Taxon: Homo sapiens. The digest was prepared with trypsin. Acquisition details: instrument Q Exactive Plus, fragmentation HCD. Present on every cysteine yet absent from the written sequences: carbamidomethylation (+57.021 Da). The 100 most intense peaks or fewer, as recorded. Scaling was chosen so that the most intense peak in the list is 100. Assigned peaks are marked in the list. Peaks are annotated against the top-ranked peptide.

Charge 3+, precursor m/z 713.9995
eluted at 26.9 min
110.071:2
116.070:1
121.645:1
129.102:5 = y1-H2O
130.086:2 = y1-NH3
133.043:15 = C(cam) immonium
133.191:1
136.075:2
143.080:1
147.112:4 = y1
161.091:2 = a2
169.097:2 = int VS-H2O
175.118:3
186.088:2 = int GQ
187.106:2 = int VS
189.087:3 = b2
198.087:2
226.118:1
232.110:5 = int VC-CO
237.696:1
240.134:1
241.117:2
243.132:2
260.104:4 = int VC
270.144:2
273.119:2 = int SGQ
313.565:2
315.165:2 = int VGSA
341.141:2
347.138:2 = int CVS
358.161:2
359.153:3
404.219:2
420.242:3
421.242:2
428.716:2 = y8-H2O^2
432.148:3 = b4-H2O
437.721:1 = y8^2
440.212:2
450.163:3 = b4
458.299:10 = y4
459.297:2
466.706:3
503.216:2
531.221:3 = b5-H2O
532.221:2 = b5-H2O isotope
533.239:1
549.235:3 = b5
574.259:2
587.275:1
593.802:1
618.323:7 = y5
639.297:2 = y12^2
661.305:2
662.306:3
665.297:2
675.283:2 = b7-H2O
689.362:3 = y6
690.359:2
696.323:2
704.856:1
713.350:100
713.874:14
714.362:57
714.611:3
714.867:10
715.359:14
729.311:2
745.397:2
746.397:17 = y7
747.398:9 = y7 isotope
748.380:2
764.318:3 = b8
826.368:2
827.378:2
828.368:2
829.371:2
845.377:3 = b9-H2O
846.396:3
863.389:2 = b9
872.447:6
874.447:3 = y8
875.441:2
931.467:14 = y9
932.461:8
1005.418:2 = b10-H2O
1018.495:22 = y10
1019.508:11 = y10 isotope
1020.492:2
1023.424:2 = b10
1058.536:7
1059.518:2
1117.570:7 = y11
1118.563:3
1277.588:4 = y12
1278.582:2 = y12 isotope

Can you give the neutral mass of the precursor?
(m/z − 1.00728) × 3 = 2138.977 Da.

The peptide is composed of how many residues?
Its length is 21 residues.

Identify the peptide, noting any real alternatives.
STCTVGSAVCVSGQGACPTIK
Reliability: 0.99
Not ruled out: none

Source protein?
F-box only protein 11 (FBXO11, Q86XK2), residues 381 to 401.